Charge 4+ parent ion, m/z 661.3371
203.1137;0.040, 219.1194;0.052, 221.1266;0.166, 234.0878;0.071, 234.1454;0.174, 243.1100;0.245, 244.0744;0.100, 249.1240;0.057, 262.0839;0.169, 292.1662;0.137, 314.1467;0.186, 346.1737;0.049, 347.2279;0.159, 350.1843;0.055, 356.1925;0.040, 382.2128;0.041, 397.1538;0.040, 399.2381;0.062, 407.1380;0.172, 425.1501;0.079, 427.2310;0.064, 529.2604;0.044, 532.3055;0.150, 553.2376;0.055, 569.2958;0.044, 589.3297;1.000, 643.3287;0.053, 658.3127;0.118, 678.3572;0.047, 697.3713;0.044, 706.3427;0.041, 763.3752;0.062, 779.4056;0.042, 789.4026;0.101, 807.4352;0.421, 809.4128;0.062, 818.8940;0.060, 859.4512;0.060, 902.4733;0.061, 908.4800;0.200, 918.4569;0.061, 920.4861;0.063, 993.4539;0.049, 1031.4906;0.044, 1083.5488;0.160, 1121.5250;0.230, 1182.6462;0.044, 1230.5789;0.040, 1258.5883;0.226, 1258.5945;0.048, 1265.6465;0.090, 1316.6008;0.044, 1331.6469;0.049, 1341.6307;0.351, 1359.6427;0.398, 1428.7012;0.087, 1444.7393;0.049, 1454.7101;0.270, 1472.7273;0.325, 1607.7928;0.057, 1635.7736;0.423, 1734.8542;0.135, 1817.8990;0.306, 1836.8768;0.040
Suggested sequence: C[Carbamidomethyl]TYKPTLEGAHTIYVTFAGGQISK (confidence 99%)
Molecular formula: C119H184N30O36S; Calculated mass: 2641.3210 Da; Intensity explained: 79%; Cleavages seen: 15 of 23; Neutral mass: 2641.319 Da; Stretches of unproven order: C1-T2, P5-E8, G9-A10, F17-A18, G20-Q21, S23-K24
Ion assignments:
  234.1454 y(2)
  347.2279 y(3)
  532.3055 y(5)
  589.3297 y(6)
  807.4352 y(8)
  908.4800 y(9)
  697.3713 y(20)(3+)
  262.0839 b(2)
  425.1501 b(3)
  553.2376 b(4)
  993.4539 b(8)
  1121.5250 b(10)
  1258.5883 b(11)
  1359.6427 b(12)
  1472.7273 b(13)
  1635.7736 b(14)
  1734.8542 b(15)
  918.4569 b(16)(2+)
  643.3287 y(7)-NH3
  244.0744 b(2)-H2O
  407.1380 b(3)-H2O
  1341.6307 b(12)-H2O
  1454.7101 b(13)-H2O
  1817.8990 b(16)-H2O
  234.0878 a(2)
  397.1538 a(3)
  1331.6469 a(12)
  1607.7928 a(14)
  221.1266 internal TF-CO
  243.1100 internal GGQ
  249.1240 internal TF
  292.1662 internal YK
  314.1467 internal AGGQ
  356.1925 internal GGQI
  569.2958 internal PTLEGA

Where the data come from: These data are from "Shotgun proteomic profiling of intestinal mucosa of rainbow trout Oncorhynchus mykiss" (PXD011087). The sample was sourced from Oncorhynchus mykiss. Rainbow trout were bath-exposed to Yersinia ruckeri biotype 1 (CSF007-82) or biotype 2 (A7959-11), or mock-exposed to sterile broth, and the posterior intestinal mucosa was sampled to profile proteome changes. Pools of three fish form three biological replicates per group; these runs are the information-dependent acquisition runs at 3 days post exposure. Conditions of this sample: material: posterior intestinal mucosa; treatment: mock exposure (sterile tryptic soya broth); time: 3 days post exposure; extract: FASP tryptic digest. Proteolytic enzyme: trypsin. Mass spectrometer used: TripleTOF 5600.